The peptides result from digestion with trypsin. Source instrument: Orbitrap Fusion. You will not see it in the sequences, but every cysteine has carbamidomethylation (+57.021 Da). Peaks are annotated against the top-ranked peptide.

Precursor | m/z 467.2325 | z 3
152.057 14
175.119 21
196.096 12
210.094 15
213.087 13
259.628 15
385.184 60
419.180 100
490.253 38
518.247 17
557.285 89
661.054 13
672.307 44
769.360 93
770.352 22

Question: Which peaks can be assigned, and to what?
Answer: {"175.12": "y1 +R", "557.29": "y5", "672.31": "y6 +D", "769.36": "y7 +P", "385.18": "y7^2+", "419.18": "b4", "210.09": "b4^2+", "518.25": "b5 +V", "259.63": "b5^2+", "490.25": "a5", "213.09": "int. PD"}

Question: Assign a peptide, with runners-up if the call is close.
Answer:
1) HGSHVLPDSSAHR (99%)

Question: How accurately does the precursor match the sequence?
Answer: Theoretical m/z = 467.2324, thus error = +0.3 ppm.

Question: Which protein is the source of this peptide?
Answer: Nitrile hydratase subunit beta (nthB, Q5LTU7, Ruegeria pomeroyi), residues 171 to 183.

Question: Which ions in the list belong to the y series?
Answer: y1, y5, y6 and y7.

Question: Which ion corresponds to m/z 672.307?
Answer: m/z 672.307 is y6: the last 6 residues (DSSAHR), charge 1+.